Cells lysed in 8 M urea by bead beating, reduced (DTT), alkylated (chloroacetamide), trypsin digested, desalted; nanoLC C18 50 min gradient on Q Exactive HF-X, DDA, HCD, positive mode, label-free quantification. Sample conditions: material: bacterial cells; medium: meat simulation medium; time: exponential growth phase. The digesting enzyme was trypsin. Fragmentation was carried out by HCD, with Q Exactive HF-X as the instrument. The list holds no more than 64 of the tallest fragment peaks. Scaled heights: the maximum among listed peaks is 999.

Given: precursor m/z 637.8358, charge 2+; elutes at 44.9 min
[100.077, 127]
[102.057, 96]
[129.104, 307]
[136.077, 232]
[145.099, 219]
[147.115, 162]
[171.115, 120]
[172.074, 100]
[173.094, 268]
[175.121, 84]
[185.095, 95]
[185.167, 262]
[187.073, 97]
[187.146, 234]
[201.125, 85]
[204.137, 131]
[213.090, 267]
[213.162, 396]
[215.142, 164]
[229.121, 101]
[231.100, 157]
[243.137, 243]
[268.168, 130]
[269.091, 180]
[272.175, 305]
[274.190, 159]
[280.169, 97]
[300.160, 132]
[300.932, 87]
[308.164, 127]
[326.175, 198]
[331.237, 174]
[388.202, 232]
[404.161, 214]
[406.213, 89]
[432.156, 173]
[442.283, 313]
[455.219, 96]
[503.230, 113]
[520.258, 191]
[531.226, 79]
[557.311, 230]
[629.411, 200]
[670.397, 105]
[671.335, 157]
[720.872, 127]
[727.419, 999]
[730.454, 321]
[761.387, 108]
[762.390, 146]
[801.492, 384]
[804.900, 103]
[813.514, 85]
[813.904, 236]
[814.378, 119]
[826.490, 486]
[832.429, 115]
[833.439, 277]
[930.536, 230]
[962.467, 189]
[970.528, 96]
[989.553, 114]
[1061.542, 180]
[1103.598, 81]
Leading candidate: GNGGYVGIDGIPR, probability 99%
Calculated monoisotopic mass: 1273.6415 Da | Error: +12.2 ppm | Explained intensity: 30% | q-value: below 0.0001 | Protein match: 1,4-dihydroxy-2-naphthoyl-CoA synthase (menB, A0AB35FYJ3) | Location: 85-97 | Species: Leuconostoc gelidum | Neutral mass: 1273.657 Da | Residues the ladder does not order: G1-N2, G10-I11
Fragment annotation:
[100.077, 127] n/a
[102.057, 96] n/a
[129.104, 307] n/a
[136.077, 232] immonium Y
[145.099, 219] n/a
[147.115, 162] n/a
[171.115, 120] n/a
[172.074, 100] b2
[173.094, 268] n/a
[175.121, 84] y1
[185.095, 95] n/a
[185.167, 262] n/a
[187.073, 97] n/a
[187.146, 234] n/a
[201.125, 85] n/a
[204.137, 131] n/a
[213.090, 267] n/a
[213.162, 396] n/a
[215.142, 164] n/a
[229.121, 101] n/a
[231.100, 157] n/a
[243.137, 243] n/a
[268.168, 130] internal-GIP
[269.091, 180] b4-NH3
[272.175, 305] y2
[274.190, 159] n/a
[280.169, 97] n/a
[300.160, 132] n/a
[300.932, 87] n/a
[308.164, 127] n/a
[326.175, 198] n/a
[331.237, 174] n/a
[388.202, 232] n/a
[404.161, 214] n/a
[406.213, 89] n/a
[432.156, 173] b5-NH3
[442.283, 313] y4
[455.219, 96] n/a
[503.230, 113] n/a
[520.258, 191] n/a
[531.226, 79] b6-NH3
[557.311, 230] y5
[629.411, 200] n/a
[670.397, 105] y6
[671.335, 157] n/a
[720.872, 127] n/a
[727.419, 999] y7
[730.454, 321] n/a
[761.387, 108] n/a
[762.390, 146] n/a
[801.492, 384] n/a
[804.900, 103] n/a
[813.514, 85] n/a
[813.904, 236] n/a
[814.378, 119] n/a
[826.490, 486] y8
[832.429, 115] n/a
[833.439, 277] n/a
[930.536, 230] n/a
[962.467, 189] n/a
[970.528, 96] n/a
[989.553, 114] y9
[1061.542, 180] n/a
[1103.598, 81] y11
Another precursor seems to contribute: ETLEATGAAVALK (2+), giving y1 147.12, b2 231.10, y3 331.24, y8 730.45, y9 801.49, y10 930.54